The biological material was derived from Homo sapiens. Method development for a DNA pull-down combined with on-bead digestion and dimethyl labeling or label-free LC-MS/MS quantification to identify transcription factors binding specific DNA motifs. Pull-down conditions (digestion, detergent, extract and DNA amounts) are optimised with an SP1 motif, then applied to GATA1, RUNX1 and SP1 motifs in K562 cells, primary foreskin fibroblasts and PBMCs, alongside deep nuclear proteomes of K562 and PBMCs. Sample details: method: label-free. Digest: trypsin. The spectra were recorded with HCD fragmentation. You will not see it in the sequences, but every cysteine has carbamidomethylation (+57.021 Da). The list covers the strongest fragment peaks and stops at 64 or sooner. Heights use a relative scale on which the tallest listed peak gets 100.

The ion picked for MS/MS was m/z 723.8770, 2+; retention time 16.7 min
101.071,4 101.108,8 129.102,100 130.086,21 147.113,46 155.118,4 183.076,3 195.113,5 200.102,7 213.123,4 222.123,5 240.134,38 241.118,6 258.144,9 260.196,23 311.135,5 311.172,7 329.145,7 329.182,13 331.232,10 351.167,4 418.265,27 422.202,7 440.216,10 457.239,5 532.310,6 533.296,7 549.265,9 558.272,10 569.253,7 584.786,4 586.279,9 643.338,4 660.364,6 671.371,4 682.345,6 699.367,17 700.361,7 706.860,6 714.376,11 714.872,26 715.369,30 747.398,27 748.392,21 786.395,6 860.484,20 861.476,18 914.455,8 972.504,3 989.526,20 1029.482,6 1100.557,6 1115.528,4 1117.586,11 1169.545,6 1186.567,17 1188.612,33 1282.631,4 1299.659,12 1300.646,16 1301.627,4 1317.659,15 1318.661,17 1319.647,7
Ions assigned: 147.11 (y1), 260.20 (y2), 331.23 (y3), 418.27 (y4), 532.31 (y5), 660.36 (y6), 747.40 (y7), 860.48 (y8), 989.53 (y9), 1117.59 (y10), 1188.61 (y11), 1317.66 (y12), 258.14 (b2), 329.18 (b3), 457.24 (b4), 586.28 (b5), 699.37 (b6), 786.40 (b7), 914.46 (b8), 1115.53 (b10), 558.27 (b10(2+)), 1186.57 (b11), 1299.66 (b12), 129.10 (y1-18), 130.09 (y1-17), 643.34 (y6-17), 972.50 (y9-17), 1100.56 (y10-17), 1300.65 (y12-17), 240.13 (b2-18), 241.12 (b2-17), 311.17 (b3-18), 440.22 (b4-17), 569.25 (b5-17), 682.35 (b6-17), 549.27 (b10-18(2+)), 1169.55 (b11-17), 584.79 (b11-18(2+)), 1282.63 (b12-17), 101.11 (a1), 671.37 (a6), 714.38 (precursor-18(2+)), 714.87 (precursor-17(2+)), 200.10 (AQ internal), 311.14 (EAQ-18 internal), 329.15 (EAQ internal), 101.07 (imm(Q)), 715.37 (precursor-17(2+) M+1), 1318.66 (y12 M+1)
Plausible peptides:
* KEAQELSQNSAIK at M+1: 90%
Mods: none | Monoisotopic mass: 1444.7522 Da | Explained intensity: 87% | Bonds covered: 12 of 12 | Source protein: Nucleolar RNA helicase 2 (DDX21, Q9NR30) | Neutral mass: 1445.739 Da (M+1 peak) | Residues whose order the peaks leave open: none